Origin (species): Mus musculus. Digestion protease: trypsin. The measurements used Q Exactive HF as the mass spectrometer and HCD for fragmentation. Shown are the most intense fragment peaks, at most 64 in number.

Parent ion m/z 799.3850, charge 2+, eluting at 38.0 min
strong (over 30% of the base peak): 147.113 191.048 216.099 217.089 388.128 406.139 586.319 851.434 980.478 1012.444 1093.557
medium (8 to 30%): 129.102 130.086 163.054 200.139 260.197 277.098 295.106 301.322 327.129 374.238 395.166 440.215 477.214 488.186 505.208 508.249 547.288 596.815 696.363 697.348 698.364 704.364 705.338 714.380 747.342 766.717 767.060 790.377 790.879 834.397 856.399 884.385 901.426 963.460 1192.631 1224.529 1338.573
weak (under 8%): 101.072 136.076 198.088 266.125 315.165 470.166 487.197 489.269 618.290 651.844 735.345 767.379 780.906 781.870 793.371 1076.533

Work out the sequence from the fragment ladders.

The 2+ precursor ion, m/z 799.3850, has neutral mass 1596.755 Da.

y series, read from the C-terminus, beginning at water plus a proton (19.018):
y1 147.113: +128.095 = K
y2 260.197: +113.084 = L/I
y3 374.238: +114.041 = N
y4 489.269: +115.031 = D
y5 586.319: +97.050 = P
y6 714.380: +128.061 = Q
y7 851.434: +137.054 = H
y8 980.478: +129.044 = E
y9 1093.557: +113.079 = L/I
y10 1192.631: +99.074 = V
Whole peptide (MH+) minus the last y ion: 405.13 = a gap, left open

The b ladder begins at 1.007 (a proton) and is read from the N-terminus:
b2 191.048: +190.041 = a gap, perhaps C + S
b4 406.139: +215.091 = a gap, perhaps N + T, or Q + S
b5 505.208: +99.069 = V
b6 618.290: +113.082 = L/I
b7 747.342: +129.052 = E
b8 884.385: +137.043 = H
b9 1012.444: +128.059 = Q
b11 1224.529: +212.085 = a gap, perhaps D + P
b12 1338.573: +114.044 = N
Last b ion to MH+ minus water: 241.18 = a gap, perhaps K + L/I

From these steps alone: (190.041 Da)(215.091 Da)VLEHQPDNLK. Each L may be isoleucine.

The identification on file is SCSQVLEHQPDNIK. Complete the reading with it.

SC accounts for the 190.041 gap (calc. 190.041).
SQ accounts for the 215.091 gap (calc. 215.091).
The whole peptide comes to 1596.757 Da, against 1596.755 measured.

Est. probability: 0.99
Fragment matches:
ion	m/z
y1	147.11
y2	260.20
y3	374.24
y4	489.27
y5	586.32
y6	714.38
y7	851.43
y8	980.48
y9	1093.56
y9(2+)	547.29
y10	1192.63
y10(2+)	596.82
y12(2+)	704.36
b2	191.05
b4	406.14
b5	505.21
b6	618.29
b7	747.34
b8	884.39
b9	1012.44
b11	1224.53
b12	1338.57
y1-18	129.10
y1-17	130.09
y6-18	696.36
y6-17	697.35
y8-17	963.46
y9-17	1076.53
y11-18(2+)	651.84
b4-18	388.13
b5-18	487.20
b5-17	488.19
a2	163.05
a5	477.21
a8	856.40
precursor-18(2+)	790.38
precursor-17(2+)	790.88
int. SQ-18	198.09
int. SQ	216.10
int. HQ	266.13
int. SQV	315.17
int. PDN	327.13
int. EHQ	395.17
int. PDNI	440.22
int. LEHQ	508.25
imm Q	101.07